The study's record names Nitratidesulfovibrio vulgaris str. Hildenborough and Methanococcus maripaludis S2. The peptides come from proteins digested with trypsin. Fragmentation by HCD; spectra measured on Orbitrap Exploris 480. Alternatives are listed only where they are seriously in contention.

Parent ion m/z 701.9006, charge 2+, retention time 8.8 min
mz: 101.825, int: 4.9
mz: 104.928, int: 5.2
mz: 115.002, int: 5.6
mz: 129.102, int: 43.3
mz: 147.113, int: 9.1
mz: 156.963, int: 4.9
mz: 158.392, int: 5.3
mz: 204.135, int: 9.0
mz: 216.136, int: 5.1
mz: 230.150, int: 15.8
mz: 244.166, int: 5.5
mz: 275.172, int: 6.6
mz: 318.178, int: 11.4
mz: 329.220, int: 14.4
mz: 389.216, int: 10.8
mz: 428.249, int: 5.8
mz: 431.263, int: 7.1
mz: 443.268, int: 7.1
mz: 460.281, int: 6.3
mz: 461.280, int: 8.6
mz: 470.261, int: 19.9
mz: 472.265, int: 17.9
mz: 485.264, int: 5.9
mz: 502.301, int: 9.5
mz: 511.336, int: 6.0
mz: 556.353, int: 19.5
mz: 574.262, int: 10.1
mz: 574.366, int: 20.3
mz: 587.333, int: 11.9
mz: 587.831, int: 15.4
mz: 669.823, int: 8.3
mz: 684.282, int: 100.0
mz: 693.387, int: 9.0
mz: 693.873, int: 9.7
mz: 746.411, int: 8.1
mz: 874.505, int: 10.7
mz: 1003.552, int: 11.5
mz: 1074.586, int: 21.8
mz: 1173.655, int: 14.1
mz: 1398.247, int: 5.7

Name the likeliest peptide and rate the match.
TKVAEKTDVLNGK
Match probability: 0.99

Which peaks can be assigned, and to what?
147.113  y1
204.135  y2
318.178  y3
431.263  y4
746.411  y7
874.505  y8
1003.552  y9
1074.586  y10
1173.655  y11
587.333  y11^2
230.150  b2
329.220  b3
129.102  y1-H2O
693.387  parent-NH3^2
587.831  y11^2 13C

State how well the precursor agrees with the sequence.
Expected m/z 701.8986; deviation +2.8 ppm.

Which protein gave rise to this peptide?
Threonine--tRNA ligase (thrS, Q6M057, Methanococcus maripaludis), residues 19 to 31.

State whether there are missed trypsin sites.
It contains 2, located after K2 and K6.

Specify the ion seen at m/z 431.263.
m/z 431.263: y4, the last 4 residues (LNGK), charge 1+.